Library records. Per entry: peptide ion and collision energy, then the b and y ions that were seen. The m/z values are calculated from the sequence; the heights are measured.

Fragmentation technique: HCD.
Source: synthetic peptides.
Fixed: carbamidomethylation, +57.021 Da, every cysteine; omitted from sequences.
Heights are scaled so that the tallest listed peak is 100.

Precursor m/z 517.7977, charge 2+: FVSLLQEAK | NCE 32
* 147.113 18 [y1]
* 218.150 11 [y2]
* 247.144 26 [b2]
* 294.671 1 [y5^2]
* 334.176 7 [b3]
* 347.193 16 [y3]
* 351.213 2 [y6^2]
* 447.260 2 [b4]
* 475.251 14 [y4]
* 588.335 23 [y5]
* 701.419 6 [y6]
* 788.451 100 [y7]
* 887.520 5 [y8]

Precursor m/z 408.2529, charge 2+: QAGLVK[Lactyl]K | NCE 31
* 147.113 47 [y1]
* 200.103 13 [b2]
* 257.124 5 [b3]
* 280.194 5 [y4^2]
* 308.705 2 [y5^2]
* 347.229 87 [y2]
* 370.208 3 [b4]
* 446.297 100 [y3]
* 559.381 9 [y4]
* 616.403 66 [y5]
* 669.393 6 [b6]
* 687.440 13 [y6]

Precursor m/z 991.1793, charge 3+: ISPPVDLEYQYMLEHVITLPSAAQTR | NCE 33
* 175.119 10 [y1]
* 201.123 6 [b2]
* 238.135 1 [y4^2]
* 276.167 2 [y2]
* 298.176 2 [b3]
* 365.696 1 [y7^2]
* 404.225 2 [y3]
* 422.238 1 [y8^2]
* 475.262 3 [y4]
* 494.297 4 [b5]
* 546.299 3 [y5]
* 609.324 1 [b6]
* 633.331 6 [y6]
* 647.367 5 [y12^2]
* 730.384 100 [y7]
* 833.951 1 [y15^2]
* 843.468 26 [y8]
* 944.516 65 [y9]
* 979.512 1 [y17^2]
* 1057.600 98 [y10]
* 1061.043 5 [y18^2]
* 1125.565 4 [y19^2]
* 1156.668 41 [y11]
* 1182.107 2 [y20^2]
* 1239.620 6 [y21^2]
* 1289.155 1 [y22^2]
* 1293.727 26 [y12]
* 1337.681 5 [y23^2]
* 1386.207 2 [y24^2]
* 1422.770 12 [y13]
* 1535.854 6 [y14]
* 1666.895 5 [y15]
* 1829.958 3 [y16]
* 1958.016 1 [y17]

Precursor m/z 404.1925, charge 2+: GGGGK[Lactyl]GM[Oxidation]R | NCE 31
* 115.050 33 [b2]
* 172.072 36 [b3]
* 175.119 40 [y1]
* 229.093 13 [b4]
* 290.150 21 [y4^2]
* 318.660 27 [y5^2]
* 322.154 10 [y2]
* 347.171 49 [y6^2]
* 375.682 22 [y7^2]
* 379.176 100 [y3]
* 429.209 10 [b5]
* 579.292 17 [y4]
* 633.266 1 [b7]
* 636.313 19 [y5]
* 693.335 12 [y6]

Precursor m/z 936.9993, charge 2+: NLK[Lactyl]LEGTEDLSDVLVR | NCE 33
* 175.119 31 [y1]
* 228.134 16 [b2]
* 274.187 7 [y2]
* 387.271 14 [y3]
* 428.250 100 [b3]
* 486.340 22 [y4]
* 541.334 7 [b4]
* 601.367 5 [y5]
* 670.377 3 [b5]
* 688.399 13 [y6]
* 801.483 28 [y7]
* 916.510 19 [y8]
* 1045.552 21 [y9]
* 1146.600 21 [y10]
* 1185.600 8 [b10]
* 1203.622 81 [y11]
* 1332.664 87 [y12]
* 1445.748 84 [y13]
* 1645.864 12 [y14]

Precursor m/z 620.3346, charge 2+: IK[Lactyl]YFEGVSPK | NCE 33
* 147.113 8 [y1]
* 244.166 25 [y2]
* 314.207 40 [b2]
* 331.198 34 [y3]
* 430.266 3 [y4]
* 477.271 7 [b3]
* 487.287 17 [y5]
* 563.793 7 [y9^2]
* 616.330 15 [y6]
* 624.339 1 [b4]
* 753.382 1 [b5]
* 763.398 35 [y7]
* 810.403 1 [b6]
* 926.462 100 [y8]
* 1126.578 22 [y9]